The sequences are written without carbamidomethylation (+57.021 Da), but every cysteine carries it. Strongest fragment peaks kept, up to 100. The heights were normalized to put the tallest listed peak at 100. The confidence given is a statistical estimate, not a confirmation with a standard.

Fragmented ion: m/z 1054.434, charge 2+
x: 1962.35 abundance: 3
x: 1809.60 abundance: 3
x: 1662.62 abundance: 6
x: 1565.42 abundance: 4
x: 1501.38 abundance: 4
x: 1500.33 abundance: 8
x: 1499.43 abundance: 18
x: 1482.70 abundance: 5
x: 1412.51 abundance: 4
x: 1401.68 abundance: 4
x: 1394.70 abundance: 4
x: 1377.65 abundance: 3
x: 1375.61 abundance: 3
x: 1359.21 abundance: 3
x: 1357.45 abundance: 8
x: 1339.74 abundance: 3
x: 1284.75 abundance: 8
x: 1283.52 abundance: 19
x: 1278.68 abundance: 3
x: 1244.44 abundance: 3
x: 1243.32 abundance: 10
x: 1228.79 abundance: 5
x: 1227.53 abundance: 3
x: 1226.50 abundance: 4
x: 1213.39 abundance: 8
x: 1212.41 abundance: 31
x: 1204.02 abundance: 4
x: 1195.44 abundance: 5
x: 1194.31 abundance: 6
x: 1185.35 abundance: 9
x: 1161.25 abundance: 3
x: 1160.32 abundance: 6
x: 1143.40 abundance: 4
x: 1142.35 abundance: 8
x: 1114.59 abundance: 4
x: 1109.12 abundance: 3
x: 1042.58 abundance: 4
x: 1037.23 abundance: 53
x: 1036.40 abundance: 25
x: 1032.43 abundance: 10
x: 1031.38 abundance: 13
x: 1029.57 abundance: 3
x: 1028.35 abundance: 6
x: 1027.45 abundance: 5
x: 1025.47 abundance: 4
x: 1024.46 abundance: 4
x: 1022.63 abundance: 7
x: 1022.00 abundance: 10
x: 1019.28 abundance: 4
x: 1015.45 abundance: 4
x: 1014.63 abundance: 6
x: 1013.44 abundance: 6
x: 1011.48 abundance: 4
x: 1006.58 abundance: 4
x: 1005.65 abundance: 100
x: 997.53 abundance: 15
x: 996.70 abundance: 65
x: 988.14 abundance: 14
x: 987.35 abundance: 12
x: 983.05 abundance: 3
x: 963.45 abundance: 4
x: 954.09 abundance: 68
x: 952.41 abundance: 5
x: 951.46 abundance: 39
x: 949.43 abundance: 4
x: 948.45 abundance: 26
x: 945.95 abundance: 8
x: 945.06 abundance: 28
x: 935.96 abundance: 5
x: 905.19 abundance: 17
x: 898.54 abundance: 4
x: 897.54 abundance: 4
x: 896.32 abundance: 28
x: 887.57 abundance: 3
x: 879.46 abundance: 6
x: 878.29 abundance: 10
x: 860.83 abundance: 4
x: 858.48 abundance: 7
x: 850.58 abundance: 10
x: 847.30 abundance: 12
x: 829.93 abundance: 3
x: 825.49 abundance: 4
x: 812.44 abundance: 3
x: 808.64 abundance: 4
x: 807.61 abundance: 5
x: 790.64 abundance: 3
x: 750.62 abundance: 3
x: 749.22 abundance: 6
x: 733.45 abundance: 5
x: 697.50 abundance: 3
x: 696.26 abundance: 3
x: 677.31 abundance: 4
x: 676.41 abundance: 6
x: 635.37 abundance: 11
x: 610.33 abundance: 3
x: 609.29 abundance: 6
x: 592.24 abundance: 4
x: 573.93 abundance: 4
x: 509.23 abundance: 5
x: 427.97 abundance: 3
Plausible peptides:
#1 SNPFYSEAYTTNGS(+79.97)GTGFK 90%
#2 SNPFYSEAYTTNGSGT(+79.97)GFK 5%
The fragments leave the site open.
PTMs: phosphorylation on S14 | Calculated mass: 2106.8572 Da | Matched intensity: 52% | Precursor neutral mass: 2106.853 Da
What each peak is for the first candidate:
  509.23 y5
  592.24 b5-NH3
  609.29 b5
  635.37 y7-H3PO4
  696.26 b6
  749.22 y8-H3PO4
  847.30 y8
  878.29 b8-H2O
  896.32 b8
  905.19 y16^2 or y17-H3PO4^2
  945.06 y17-H2O^2
  948.45 y9
  949.43 y9 isotope
  951.46 y10-H3PO4
  952.41 y10-H3PO4 isotope
  954.09 y17^2
  1005.65 prec-H3PO4^2
  1031.38 y10-H2O or a9
  1114.59 y11-H3PO4
  1142.35 b10-H2O
  1160.32 b10
  1161.25 b10 isotope
  1212.41 y11
  1213.39 y11 isotope
  1283.52 y12
  1357.45 b12-H2O
  1375.61 b12
  1401.68 y14-H3PO4
  1412.51 y13
  1499.43 y14
  1500.33 y14 isotope
  1662.62 y15
  1809.60 y16

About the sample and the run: The sample was taken from Arabidopsis thaliana. Experimental condition: material: guard cell protoplasts; extract: phosphopeptide enrichment (HAMMOC titania). The peptides result from digestion with trypsin. Measurements were performed with LTQ Orbitrap as the instrument. The fragment scans are low resolution (about ±0.5 m/z).